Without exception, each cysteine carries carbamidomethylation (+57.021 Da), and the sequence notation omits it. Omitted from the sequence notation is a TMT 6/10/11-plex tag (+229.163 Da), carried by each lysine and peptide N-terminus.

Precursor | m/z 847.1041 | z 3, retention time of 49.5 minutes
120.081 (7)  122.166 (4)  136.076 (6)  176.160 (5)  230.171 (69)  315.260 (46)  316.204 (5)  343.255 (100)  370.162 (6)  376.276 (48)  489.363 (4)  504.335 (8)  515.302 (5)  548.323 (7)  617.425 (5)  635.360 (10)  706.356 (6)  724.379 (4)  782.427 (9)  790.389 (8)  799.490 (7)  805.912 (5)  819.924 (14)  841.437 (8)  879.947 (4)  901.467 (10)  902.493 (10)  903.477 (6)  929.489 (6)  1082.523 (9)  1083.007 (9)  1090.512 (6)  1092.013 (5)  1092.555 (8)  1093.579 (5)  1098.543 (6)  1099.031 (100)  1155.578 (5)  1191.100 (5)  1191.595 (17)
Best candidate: unassigned

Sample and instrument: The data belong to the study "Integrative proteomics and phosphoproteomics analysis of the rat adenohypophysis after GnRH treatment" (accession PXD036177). The analysed material came from Rattus norvegicus. Experimental condition: material: adenohypophysis; multiplexed conditions: negative control and GnRH (gonadorelin) treated. Digested with trypsin. Precursors were fragmented using HCD; instrument: Q Exactive HF.